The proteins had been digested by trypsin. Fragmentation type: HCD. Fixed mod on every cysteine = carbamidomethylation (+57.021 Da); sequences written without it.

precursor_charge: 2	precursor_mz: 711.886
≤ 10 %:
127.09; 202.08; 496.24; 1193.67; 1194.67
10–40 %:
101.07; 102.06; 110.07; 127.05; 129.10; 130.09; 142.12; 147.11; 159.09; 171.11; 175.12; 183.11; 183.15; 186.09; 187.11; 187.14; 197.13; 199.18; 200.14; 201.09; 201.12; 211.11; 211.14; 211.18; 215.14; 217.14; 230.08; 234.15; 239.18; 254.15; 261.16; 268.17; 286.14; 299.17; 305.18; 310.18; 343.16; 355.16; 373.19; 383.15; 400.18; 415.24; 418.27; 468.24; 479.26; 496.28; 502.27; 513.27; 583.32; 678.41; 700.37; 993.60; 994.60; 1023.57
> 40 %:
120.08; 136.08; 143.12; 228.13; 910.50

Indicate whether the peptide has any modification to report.
None to report.

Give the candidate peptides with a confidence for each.
GLDNLPIGFSVYK
Conf.: confident
Other possibilities: n/a

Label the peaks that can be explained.
910.50 (y8) | 120.08 (imm F) | 143.12 (a2) | 136.08 (imm Y) | 171.11 (b2) | 129.10 (y1-H2O) | 147.11 (y1) | 700.37 (y6) | 383.15 (b4-NH3) | 130.09 (y1-NH3) | 286.14 (b3) | 400.18 (b4) | 513.27 (b5) | 310.18 (y2) | 268.17 (int(PIG)) | 415.24 (int(PIGF)) | 502.27 (int(PIGFS)) | 496.28 (y4) | 343.16 (int(LDN)) | 496.24 (b5-NH3)
Likely also present: LNAETTLFIIASK/2 at m/z 710.91, with 228.13 (b2) | 234.15 (y2) | 299.17 (b3) | 305.18 (y3) | 418.27 (y4) | 678.41 (y6) | 993.60 (y9) | 1193.67 (y11)